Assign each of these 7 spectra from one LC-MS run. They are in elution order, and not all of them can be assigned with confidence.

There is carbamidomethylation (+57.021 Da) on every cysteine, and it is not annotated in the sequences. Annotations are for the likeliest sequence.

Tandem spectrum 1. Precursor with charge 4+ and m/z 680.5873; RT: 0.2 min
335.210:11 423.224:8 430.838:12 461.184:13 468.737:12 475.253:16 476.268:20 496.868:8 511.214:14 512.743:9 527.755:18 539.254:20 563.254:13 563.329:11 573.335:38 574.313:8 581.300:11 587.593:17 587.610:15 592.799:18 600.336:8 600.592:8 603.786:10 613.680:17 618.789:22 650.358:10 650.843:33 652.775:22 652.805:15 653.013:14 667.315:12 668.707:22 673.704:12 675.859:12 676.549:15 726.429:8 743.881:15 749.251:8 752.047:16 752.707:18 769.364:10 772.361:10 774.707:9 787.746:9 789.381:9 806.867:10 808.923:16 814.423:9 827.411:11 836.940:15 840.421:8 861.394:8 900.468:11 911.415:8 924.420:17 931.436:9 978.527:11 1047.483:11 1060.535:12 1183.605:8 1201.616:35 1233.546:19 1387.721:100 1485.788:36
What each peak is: 1201.616 (y11) | 650.843 (y12++ +V) | 1387.721 (y13 +S) | 836.940 (y16++ +GEV) | 814.423 (y23+++) | 772.361 (b7) | 1047.483 (b9 +FQ) | 1233.546 (b11 +GE) | 1183.605 (y11-H2O) | 592.799 (y11-NH3++)
Proposed peptide: YDSVHGIFQGEVSVEGNDLVVN[Deamidated]GKR (60%); alternatively YDSVHGIFQGEVSVEGN[Deamidated]DLVVNGKR (20%)
The peaks do not settle the modification site.
Protein match: Glyceraldehyde-3-phosphate dehydrogenase (gap, A0A3M7L5I1) | Position in protein: 48-72 | Measured neutral mass: 2718.320 Da

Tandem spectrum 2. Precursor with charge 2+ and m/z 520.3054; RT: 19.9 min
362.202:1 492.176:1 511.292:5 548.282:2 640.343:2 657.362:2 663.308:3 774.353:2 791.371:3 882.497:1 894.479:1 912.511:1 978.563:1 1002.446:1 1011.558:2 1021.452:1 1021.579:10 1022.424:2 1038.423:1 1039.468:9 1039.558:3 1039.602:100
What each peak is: 511.292 (b4) | 640.343 (b5 +E) | 894.479 (y7-NH3) | 1039.602 (precursor)
Proposed peptide: KPREEKPR (60%)
Measured neutral mass: 1038.596 Da

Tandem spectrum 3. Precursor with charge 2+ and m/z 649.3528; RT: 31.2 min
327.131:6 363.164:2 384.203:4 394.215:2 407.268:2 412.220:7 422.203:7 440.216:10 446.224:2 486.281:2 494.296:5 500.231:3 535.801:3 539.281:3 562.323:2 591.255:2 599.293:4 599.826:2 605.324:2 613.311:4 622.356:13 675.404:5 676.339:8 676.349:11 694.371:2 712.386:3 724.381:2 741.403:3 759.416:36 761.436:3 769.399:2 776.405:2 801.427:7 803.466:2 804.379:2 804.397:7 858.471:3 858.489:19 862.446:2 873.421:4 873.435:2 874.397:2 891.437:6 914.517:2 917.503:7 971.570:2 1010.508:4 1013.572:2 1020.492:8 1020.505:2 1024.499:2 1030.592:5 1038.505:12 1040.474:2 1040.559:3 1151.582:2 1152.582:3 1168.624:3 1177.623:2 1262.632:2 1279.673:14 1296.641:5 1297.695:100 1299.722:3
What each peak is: 407.268 (y3 +FIK) | 494.296 (y4 +S) | 622.356 (y5 +Q) | 759.416 (y6 +H) | 858.489 (y7 +V) | 971.570 (y8 +L) | 486.281 (y8++) | 1168.624 (y10 +NT[Dehydrated]) | 327.131 (b3 +ENT[Dehydrated]) | 440.216 (b4 +L) | 539.281 (b5 +V) | 676.339 (b6 +H) | 804.397 (b7 +Q) | 891.437 (b8 +S) | 446.224 (b8++) | 1038.505 (b9 +F) | 1151.582 (b10 +I) | 605.324 (y5-NH3) | 741.403 (y6-H2O) | 422.203 (b4-H2O) | 873.421 (b8-H2O) | 874.397 (b8-NH3) | 1020.492 (b9-H2O) | 412.220 (a4) | 776.405 (a7) | 1010.508 (a9) | 1297.695 (precursor) | 363.164 (internal QSF)
Proposed peptide: ENT[Dehydrated]LVHQSFIK (55%); alternatively E[Dehydrated]NTLVHQSFIK (35%)
The peaks do not settle the modification site.
Protein match: Elongation factor Ts (tsf, A0A3M7L7Q4) | Position in protein: 236-246 | Measured neutral mass: 1296.691 Da

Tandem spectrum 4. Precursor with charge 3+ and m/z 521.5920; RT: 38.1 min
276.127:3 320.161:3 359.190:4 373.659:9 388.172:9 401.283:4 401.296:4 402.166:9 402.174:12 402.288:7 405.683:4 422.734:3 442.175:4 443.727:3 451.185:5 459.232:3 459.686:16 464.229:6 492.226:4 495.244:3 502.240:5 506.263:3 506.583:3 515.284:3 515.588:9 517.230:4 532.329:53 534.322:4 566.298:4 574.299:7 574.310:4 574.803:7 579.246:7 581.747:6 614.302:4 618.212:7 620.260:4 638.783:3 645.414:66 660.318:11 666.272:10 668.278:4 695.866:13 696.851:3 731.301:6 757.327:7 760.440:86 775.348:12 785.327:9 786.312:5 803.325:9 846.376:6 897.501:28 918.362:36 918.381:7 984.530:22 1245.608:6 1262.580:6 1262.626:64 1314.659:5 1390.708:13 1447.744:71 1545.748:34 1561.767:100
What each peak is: 532.329 (y4) | 645.414 (y5 +I) | 760.440 (y6 +D) | 897.501 (y7 +H) | 506.263 (y8++ +N) | 574.803 (y9++ +H) | 1262.626 (y10 +N) | 666.272 (b5) | 803.325 (b6 +H) | 402.166 (b6++) | 918.362 (b7 +D) | 459.686 (b7++) | 566.298 (y9-NH3++) | 1245.608 (y10-NH3) | 785.327 (b6-H2O) | 786.312 (b6-NH3) | 515.588 (precursor-H2O+++)
Proposed peptide: NWNHNHDILFPR (70%); alternatively NWNHNDHILFPR (5%)
These differ by one swap of neighbours.
Measured neutral mass: 1561.754 Da

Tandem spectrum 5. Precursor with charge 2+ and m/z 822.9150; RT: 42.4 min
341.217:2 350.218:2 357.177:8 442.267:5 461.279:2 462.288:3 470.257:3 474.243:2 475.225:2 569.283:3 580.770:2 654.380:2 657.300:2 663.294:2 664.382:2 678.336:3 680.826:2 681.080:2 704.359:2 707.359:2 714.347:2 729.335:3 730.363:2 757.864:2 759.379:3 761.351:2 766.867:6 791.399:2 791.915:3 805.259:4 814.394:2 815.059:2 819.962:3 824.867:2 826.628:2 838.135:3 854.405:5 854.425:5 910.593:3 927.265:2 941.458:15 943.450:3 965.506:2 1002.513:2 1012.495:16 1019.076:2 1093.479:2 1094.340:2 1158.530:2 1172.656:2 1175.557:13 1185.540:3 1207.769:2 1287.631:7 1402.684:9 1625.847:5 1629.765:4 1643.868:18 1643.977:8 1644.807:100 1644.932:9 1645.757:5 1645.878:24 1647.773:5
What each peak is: 461.279 (y4) | 707.359 (y6 +MD) | 854.425 (y7 +F) | 941.458 (y8 +S) | 1012.495 (y9 +A) | 1175.557 (y10 +Y) | 1402.684 (y12 +NL) | 357.177 (b3 +IQ[Deamidated]N) | 470.257 (b4 +L) | 704.359 (b6 +YA) | 791.399 (b7 +S) | 1158.530 (y10-NH3) | 757.864 (y13-NH3++) | 442.267 (a4) | 814.394 (precursor-NH3++) | 1644.807 (precursor)
Proposed peptide: IQ[Deamidated]NLYASFMDTGKR (95%)
Chemical formula: C72H113N19O23S | Theoretical neutral mass: 1643.7977 Da | Share of listed intensity explained: 51% | Measured neutral mass: 1643.815 Da | Residues whose order the peaks leave open: I1-Q2, M9-D10, T11-R14

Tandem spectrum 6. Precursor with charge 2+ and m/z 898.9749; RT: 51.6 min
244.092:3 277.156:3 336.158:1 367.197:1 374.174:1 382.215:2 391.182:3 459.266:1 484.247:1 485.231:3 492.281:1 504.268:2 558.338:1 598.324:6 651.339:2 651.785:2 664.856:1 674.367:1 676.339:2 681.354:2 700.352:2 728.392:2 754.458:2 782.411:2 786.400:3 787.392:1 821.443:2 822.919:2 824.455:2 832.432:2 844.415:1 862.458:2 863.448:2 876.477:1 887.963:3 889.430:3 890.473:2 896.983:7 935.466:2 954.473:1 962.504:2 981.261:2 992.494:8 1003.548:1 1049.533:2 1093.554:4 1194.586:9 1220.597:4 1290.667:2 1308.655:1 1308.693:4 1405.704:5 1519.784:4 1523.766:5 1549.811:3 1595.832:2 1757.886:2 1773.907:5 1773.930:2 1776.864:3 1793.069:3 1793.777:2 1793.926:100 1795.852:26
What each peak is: 863.448 (y7) | 962.504 (y8 +V) | 1049.533 (y9 +S) | 1220.597 (y11 +GN) | 1519.784 (y14 +LSV) | 277.156 (b2 +YI) | 651.339 (y12-H2O++) | 459.266 (b4-H2O)
Proposed peptide: YILSVGNSVDLNQAFR picked at isotope +1 (80%)
Measured neutral mass: 1795.935 Da (M+1 peak)

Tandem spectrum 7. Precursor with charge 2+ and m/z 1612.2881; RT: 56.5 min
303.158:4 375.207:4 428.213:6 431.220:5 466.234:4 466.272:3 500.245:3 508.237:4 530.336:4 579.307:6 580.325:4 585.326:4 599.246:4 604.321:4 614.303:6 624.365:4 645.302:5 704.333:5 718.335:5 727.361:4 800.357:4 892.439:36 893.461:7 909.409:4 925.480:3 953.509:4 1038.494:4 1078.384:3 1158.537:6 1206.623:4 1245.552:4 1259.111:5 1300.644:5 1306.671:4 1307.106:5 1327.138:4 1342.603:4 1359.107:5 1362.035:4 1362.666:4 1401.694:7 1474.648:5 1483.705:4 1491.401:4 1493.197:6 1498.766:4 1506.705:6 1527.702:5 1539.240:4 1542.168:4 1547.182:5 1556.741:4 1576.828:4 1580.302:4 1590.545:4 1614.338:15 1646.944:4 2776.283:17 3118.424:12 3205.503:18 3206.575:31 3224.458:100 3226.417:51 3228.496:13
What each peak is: 579.307 (y5) | 892.439 (y8 +PSE) | 1206.623 (y11 +SNI) | 1362.666 (y26++) | 500.245 (b4) | 727.361 (b6 +IN) | 1401.694 (b12) | 1547.182 (y29-NH3++)
Proposed peptide: IEQQ[Deamidated]INILN[Deamidated]ADFAGTNSDASNIPSEFDAVK (20%); alternatively IEQ[Deamidated]QINILN[Deamidated]ADFAGTNSDASNIPSEFDAVK (20%); alternatively IEQ[Deamidated]QINILNADFAGTNSDASNIPSEFDAVK picked at isotope +1 (5%)
Measured neutral mass: 3222.562 Da

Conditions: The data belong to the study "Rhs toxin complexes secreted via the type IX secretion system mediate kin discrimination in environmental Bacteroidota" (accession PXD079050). The biological material was derived from Chryseobacterium nematophagum. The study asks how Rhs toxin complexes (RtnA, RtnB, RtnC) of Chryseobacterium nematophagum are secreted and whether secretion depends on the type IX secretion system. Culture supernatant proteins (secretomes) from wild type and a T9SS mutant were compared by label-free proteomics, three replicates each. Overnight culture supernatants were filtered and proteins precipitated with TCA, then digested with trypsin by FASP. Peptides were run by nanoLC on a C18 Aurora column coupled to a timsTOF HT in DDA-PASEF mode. Sample conditions: material: culture supernatant (secreted proteins); time: overnight culture; extract: TCA precipitation. Cleaved with trypsin. Mass spectrometer used: timsTOF HT.